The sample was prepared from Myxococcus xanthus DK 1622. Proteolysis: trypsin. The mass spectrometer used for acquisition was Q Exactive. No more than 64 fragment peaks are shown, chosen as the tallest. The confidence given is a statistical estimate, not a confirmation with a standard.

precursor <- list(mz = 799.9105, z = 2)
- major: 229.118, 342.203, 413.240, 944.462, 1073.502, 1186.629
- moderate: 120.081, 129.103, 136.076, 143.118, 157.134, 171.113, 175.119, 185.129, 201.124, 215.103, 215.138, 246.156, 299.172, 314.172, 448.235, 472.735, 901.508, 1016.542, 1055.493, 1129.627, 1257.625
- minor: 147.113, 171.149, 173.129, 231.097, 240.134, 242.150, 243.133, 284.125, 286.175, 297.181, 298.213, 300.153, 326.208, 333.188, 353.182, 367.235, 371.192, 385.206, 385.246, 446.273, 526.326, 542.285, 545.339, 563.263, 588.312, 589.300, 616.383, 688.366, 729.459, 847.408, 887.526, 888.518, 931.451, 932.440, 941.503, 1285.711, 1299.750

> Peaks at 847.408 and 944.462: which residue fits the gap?
Difference 97.054, in line with proline (P) (residue mass 97.053).

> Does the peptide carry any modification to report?
Yes. Reportable: carbamidomethylation on C12.

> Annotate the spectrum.
175.119  y1 +R
448.235  y3 +C[Carbamidomethyl]L
563.263  y4 +D
847.408  y7 +GNL
944.462  y8 +P
472.735  y8(2+)
1073.502  y9 +E
1257.625  y11 +AI
229.118  b2 +DL
342.203  b3 +L
413.240  b4 +A
526.326  b5 +I
1055.493  y9-H2O
201.124  a2
385.246  a4
157.134  LA-CO internal
185.129  LA internal
215.138  IE-CO internal
243.133  IE internal
284.125  EPG internal
298.213  LLA internal
314.172  AIE internal

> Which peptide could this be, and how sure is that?
- DLLAIEPGNLDC[Carbamidomethyl]LR [highly likely, 90%]